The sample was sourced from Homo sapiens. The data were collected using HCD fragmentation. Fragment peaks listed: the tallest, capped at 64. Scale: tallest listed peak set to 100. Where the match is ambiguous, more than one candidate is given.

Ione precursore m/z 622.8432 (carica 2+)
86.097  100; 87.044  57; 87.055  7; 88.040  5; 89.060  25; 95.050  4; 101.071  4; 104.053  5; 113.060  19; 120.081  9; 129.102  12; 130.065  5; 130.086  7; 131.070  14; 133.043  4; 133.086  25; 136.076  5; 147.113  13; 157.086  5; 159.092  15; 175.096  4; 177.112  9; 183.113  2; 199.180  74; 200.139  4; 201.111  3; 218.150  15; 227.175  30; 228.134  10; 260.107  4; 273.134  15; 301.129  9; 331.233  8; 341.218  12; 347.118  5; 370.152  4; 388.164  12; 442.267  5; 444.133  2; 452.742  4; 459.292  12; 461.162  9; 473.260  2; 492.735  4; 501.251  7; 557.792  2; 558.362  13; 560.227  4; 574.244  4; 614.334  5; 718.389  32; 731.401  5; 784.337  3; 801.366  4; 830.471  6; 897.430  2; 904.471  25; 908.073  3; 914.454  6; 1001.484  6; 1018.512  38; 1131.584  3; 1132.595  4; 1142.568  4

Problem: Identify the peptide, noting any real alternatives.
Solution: LLNWC[Carbamidomethyl]VQIAK
Reliability: near certain

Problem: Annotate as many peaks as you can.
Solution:
86.10  immonium L/I
87.06  immonium N
101.07  immonium Q
129.10  y1-H2O
130.09  y1-NH3
133.04  immonium C(cam)
147.11  y1
159.09  immonium W
199.18  a2
200.14  y2-H2O
218.15  y2
227.18  b2
228.13  int(LN)
260.11  int(C[Carbamidomethyl]V)
273.13  int(NW-CO)
301.13  int(NW)
331.23  y3
341.22  b3
347.12  int(WC[Carbamidomethyl])
388.16  int(C[Carbamidomethyl]VQ)
442.27  y4-NH3
452.74  y7++
459.29  y4
461.16  int(NWC[Carbamidomethyl])
501.25  y8-NH3++
557.79  y9-NH3++
558.36  y5
560.23  int(NWC[Carbamidomethyl]V)
574.24  int(LNWC[Carbamidomethyl])
614.33  prec-NH3++
718.39  y6
897.43  b7-NH3
904.47  y7
914.45  b7
1001.48  y8-NH3
1018.51  y8

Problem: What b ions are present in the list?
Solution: b2, b3 and b7.

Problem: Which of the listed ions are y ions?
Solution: y1, y2, y3, y4, y5, y6, y7 and y8.